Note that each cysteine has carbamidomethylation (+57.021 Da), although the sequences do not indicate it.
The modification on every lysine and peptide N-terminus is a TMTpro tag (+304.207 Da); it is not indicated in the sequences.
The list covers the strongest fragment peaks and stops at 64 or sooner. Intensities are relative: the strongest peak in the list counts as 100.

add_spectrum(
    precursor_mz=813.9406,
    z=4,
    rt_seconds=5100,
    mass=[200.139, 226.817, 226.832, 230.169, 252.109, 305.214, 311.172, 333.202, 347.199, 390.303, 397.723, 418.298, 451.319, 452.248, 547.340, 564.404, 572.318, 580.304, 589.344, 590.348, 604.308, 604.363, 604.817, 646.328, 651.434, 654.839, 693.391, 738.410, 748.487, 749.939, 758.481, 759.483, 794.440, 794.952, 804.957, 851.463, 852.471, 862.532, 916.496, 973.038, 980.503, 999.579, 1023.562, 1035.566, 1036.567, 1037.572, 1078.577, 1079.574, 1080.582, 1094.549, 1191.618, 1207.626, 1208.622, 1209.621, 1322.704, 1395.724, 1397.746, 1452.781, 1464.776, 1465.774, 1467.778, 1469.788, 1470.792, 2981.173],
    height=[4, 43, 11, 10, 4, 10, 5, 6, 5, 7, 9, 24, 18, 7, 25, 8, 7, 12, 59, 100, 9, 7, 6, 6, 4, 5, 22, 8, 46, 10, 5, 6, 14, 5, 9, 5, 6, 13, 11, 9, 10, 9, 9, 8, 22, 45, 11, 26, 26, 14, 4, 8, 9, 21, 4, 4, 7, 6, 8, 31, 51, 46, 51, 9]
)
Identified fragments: y4 (748.49) | b3 (693.39) | y1 (451.32) | b7 (1094.55) | b4 (794.44) | y5 (862.53) | b2 (580.30) | y13++ (916.50) | b6 (980.50) | whole tag (305.21) | y14++ (973.04) | y15++ (1023.56) | b8 isotope (1208.62) | b8 (1207.63) | y2 (564.40) | y10++ (738.41) | b1 (452.25) | b5 (851.46) | y11++ (794.95) | y3 (651.43)
First choice: M(+15.99)QITGENITLENLYEIAHNPSIK (prob. 99%)
Modifications: oxidation on M1; Formula: C131[13C]14H236N32[15N]4O45S; Error: -0.7 ppm; Share of listed intensity explained: 24%; Backbone bonds with an ion: 17 of 22; Protein: Histidine ammonia-lyase (hutH, Q6MJM1); Position in protein: 1-23; Neutral mass: 3251.733 Da

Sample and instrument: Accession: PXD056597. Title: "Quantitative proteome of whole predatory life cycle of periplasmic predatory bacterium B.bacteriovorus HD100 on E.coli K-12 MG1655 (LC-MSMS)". The sample comes from Bdellovibrio bacteriovorus HD100. Sample conditions: strain: HD100 and K-12 MG1655; material: cell pellet; genotype: wild type; medium: Ca/HEPES buffer. Enzymatic digestion was performed using trypsin. The experiment used Orbitrap Fusion Lumos as its mass spectrometer.